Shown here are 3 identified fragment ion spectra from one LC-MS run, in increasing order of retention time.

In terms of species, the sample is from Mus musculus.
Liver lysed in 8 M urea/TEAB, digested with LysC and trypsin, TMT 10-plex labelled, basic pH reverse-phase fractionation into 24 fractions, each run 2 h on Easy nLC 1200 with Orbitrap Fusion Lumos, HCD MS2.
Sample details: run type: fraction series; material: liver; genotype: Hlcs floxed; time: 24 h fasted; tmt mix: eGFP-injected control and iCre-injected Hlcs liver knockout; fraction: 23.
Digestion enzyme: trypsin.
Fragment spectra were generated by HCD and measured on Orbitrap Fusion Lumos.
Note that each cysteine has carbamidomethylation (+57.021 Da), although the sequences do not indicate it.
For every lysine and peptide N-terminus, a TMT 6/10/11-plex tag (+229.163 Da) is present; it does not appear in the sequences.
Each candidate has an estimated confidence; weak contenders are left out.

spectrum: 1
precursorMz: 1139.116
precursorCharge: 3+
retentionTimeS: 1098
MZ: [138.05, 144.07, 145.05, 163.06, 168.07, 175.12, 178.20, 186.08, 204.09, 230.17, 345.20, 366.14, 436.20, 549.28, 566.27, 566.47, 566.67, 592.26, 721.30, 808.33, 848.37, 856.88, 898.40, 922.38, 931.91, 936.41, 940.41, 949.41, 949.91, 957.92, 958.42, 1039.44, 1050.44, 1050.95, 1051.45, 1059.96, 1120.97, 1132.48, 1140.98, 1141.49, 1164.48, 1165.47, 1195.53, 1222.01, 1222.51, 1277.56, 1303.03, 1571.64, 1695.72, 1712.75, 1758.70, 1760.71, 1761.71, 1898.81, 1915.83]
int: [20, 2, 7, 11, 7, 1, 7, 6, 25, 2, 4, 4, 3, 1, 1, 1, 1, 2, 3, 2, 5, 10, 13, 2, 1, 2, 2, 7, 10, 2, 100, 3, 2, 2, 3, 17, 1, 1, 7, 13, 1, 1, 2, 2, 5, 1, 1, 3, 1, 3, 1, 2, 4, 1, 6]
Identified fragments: 958.42 (Y1^2+) | 204.09 (HexNAc oxonium) | 138.05 (HexNAc fragment oxonium) | 1059.96 (Y2^2+) | 1141.49 (Y3^2+ 13C) | 856.88 (Y0^2+) | 1140.98 (Y3^2+) | 168.07 (HexNAc-2H2O oxonium) | 1915.83 (Y1) | 186.08 (HexNAc-H2O oxonium) | 1222.51 (Y4^2+ 13C) | 366.14 (HexHexNAc oxonium) | 345.20 (b1) | 721.30 (b4) | 1712.75 (Y0) | 436.20 (y3) | 922.38 (b6) | 1222.01 (Y4^2+) | 1050.44 (b7) | 592.26 (b3) | 144.07 (HexNAc fragment oxonium) | 808.33 (b5) | 230.17 (cleaved tag) | 175.12 (y1) | 549.28 (y4) | 1303.03 (Y5^2+) | 1165.47 (b8 13C) | 1164.48 (b8) | 1277.56 (b9)
Leading candidate: DSCESNQN(+1702.58)ITCR (prob. 90%)
PTMs: an N-glycan of composition HexNAc2Hex8 on N8 | Theoretical neutral mass: 3414.3270 Da | Precursor neutral mass: 3414.326 Da

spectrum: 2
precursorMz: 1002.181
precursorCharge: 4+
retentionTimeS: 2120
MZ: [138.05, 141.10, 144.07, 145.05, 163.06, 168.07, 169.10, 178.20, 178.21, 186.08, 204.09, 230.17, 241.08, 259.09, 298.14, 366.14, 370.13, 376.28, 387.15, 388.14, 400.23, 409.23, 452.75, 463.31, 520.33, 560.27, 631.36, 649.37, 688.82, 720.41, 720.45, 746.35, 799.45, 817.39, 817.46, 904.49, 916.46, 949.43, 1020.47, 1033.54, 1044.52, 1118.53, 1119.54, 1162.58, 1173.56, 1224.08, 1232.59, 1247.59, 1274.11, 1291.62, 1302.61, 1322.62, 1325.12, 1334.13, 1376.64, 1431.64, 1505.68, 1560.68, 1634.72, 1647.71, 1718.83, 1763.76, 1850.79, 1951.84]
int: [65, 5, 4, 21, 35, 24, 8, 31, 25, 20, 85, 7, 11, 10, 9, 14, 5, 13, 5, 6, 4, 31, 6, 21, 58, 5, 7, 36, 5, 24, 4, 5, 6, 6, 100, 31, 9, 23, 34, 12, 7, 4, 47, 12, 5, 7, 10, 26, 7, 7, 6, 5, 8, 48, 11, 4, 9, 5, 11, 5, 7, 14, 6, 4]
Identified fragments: 817.46 (y6) | 204.09 (HexNAc oxonium) | 138.05 (HexNAc fragment oxonium) | 520.33 (y3) | 1334.13 (Y1^2+) | 649.37 (y4) | 904.49 (y7) | 409.23 (y6^2+) | 168.07 (HexNAc-2H2O oxonium) | 720.41 (y5) | 463.31 (y2) | 186.08 (HexNAc-H2O oxonium) | 366.14 (HexHexNAc oxonium) | 376.28 (y1) | 1033.54 (y8) | 1162.58 (y9) | 241.08 (internal-EE-H2O) | 1232.59 (Y0^2+) | 259.09 (internal-EE) | 298.14 (internal-PAE) | 916.46 (b7) | 169.10 (internal-PA) | 230.17 (cleaved tag) | 631.36 (y4-H2O) | 1291.62 (y10) | 1044.52 (b8) | 1718.83 (y14) | 388.14 (internal-EEE) | 452.75 (y7^2+) | 799.45 (y6-H2O) | 817.39 (b6) | 141.10 (internal-PA-CO) | 370.13 (internal-EEE-H2O) | 746.35 (b5) | 387.15 (internal-QEE) | 1173.56 (b9) | 1560.68 (b12) | 1647.71 (b13) | 400.23 (y6-H2O^2+) | 1431.64 (b11) | 144.07 (HexNAc fragment oxonium)
Leading candidate: EN(+1540.53)GTDAVQEEEESPAEGSK isolated at M+1 (prob. 90%)
PTMs: an N-glycan of composition HexNAc2Hex7 on N2 | Theoretical neutral mass: 4003.6940 Da | Precursor neutral mass: 4004.695 Da (M+1 peak)

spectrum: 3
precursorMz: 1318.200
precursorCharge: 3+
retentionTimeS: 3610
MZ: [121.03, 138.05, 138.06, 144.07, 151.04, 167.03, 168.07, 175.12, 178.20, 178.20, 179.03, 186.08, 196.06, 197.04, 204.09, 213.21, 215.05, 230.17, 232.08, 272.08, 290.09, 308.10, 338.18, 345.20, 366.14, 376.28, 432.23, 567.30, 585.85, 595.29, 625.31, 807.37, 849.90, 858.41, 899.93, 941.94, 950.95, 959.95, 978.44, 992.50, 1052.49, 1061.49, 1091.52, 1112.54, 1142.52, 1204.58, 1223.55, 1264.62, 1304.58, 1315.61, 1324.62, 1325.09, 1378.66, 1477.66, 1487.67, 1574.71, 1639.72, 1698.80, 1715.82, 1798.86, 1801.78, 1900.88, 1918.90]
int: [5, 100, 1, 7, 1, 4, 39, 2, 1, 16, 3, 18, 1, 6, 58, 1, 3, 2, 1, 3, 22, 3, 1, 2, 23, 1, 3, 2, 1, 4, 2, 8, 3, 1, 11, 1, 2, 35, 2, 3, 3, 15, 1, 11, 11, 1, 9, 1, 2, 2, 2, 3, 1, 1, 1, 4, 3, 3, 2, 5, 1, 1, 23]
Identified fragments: 138.05 (HexNAc fragment oxonium) | 204.09 (HexNAc oxonium) | 168.07 (HexNAc-2H2O oxonium) | 959.95 (Y1^2+) | 366.14 (HexHexNAc oxonium) | 1918.90 (Y1) | 290.09 (NeuGc-H2O oxonium) | 186.08 (HexNAc-H2O oxonium) | 1061.49 (Y2^2+) | 1142.52 (Y3^2+) | 1223.55 (Y4^2+) | 807.37 (b5) | 144.07 (HexNAc fragment oxonium) | 595.29 (b3) | 308.10 (NeuGc oxonium) | 432.23 (b2) | 175.12 (y1) | 625.31 (y4) | 567.30 (a3) | 1715.82 (Y0) | 345.20 (b1) | 230.17 (cleaved tag) | 1304.58 (Y5^2+) | 978.44 (b7) | 858.41 (Y0^2+) | 338.18 (y2) | 1091.52 (b8)
Leading candidate: DSYPDGN(+2236.76)ITWYR (prob. 90%)
PTMs: an N-glycan of composition HexNAc4Hex5NeuGc2 on N7 | Theoretical neutral mass: 3951.5777 Da | Precursor neutral mass: 3951.578 Da